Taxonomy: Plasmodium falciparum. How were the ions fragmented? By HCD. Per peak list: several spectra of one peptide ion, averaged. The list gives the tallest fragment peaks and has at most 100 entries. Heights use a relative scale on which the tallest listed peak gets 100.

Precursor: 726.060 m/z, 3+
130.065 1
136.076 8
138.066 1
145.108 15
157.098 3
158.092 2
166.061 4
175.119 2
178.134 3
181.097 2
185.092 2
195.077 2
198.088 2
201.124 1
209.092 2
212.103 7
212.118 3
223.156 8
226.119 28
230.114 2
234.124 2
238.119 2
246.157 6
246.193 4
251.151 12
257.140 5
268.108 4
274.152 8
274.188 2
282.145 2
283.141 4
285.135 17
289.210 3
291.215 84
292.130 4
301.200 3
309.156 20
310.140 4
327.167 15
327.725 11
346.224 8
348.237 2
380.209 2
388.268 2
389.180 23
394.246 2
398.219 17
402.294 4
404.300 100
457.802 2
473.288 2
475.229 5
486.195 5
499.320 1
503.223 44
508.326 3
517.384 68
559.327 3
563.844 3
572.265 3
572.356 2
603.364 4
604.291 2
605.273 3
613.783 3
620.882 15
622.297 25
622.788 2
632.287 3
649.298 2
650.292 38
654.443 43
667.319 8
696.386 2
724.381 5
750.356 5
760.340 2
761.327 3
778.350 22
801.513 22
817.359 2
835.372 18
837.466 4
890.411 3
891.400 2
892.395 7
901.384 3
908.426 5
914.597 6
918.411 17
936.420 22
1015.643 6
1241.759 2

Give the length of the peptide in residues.
Peptide length = 16 residues.

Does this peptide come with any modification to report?
Yes, it is modified: an iTRAQ 4-plex tag on the N-terminus and an iTRAQ 4-plex tag on K16.

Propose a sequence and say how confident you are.
  [+144.1021]-EDNFQGTPQTLFHLLK[+144.1021] | 99%

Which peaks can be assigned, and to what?
404.300,y2
291.215,y1
517.384,y3
503.223,b3
654.443,y4
650.292,b4
226.119,internal PQ
622.297,a4
389.180,b2
801.513,y5
936.420,b7
778.350,b5
309.156,internal TPQ-H2O
835.372,b6
918.411,b7-H2O
285.135,internal FH
398.219,internal LFH
327.167,internal TPQ
145.108,intact tag
620.882,y9^2
251.151,internal HL
327.725,y4^2
223.156,internal HL-CO
274.152,b1
212.103,internal QT-H2O
914.597,y6
1015.643,y7
246.157,a1
486.195,b3-NH3
475.229,a3
908.426,a7
750.356,a5
724.381,internal PQTLFH
257.140,internal FH-CO
508.326,y7^2
761.327,b5-NH3
563.844,y8-NH3^2
632.287,b4-H2O
230.114,internal QT
274.188,y1-NH3
760.340,b5-H2O
572.356,y8^2
457.802,y6^2
817.359,b6-H2O
499.320,y7-H2O^2

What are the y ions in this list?
y1, y2, y3, y4, y5, y6, y7, y8 and y9.